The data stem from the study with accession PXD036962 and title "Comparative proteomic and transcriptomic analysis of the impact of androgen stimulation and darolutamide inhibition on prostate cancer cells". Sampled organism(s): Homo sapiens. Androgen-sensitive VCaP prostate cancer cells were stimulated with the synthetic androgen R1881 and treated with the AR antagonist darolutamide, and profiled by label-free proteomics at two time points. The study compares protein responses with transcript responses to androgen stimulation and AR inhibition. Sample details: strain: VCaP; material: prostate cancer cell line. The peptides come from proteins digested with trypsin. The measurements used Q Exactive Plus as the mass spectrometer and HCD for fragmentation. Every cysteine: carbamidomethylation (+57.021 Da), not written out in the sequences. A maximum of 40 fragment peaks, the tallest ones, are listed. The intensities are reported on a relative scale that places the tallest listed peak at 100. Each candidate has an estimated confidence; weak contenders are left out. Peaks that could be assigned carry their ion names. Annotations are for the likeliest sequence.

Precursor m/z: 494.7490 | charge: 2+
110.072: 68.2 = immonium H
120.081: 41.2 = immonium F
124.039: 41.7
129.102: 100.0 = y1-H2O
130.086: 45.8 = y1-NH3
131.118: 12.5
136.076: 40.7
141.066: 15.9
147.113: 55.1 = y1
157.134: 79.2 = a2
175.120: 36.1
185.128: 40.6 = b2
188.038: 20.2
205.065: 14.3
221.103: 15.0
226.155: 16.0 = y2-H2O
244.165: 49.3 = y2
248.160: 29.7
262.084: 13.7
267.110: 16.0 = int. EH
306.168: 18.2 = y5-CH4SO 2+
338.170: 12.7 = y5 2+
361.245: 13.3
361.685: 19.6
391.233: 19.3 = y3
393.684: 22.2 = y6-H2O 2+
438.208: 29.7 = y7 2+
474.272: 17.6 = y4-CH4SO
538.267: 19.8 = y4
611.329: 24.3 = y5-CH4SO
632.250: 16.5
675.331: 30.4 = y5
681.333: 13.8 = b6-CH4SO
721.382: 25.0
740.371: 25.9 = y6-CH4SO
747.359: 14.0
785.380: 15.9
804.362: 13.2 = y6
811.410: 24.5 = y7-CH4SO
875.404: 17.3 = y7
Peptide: LAEHM[+15.9949]FPK
Match confidence: 99%
Molecular formula: C45H69N11O12S
Calculated mass: 987.4848 Da
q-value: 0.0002
Protein: Armadillo repeat-containing X-linked protein 3 (ARMCX3, Q9UH62)
Residues: 369-376
Species: Homo sapiens
Measured neutral mass: 987.483 Da
Residues the ladder does not order: none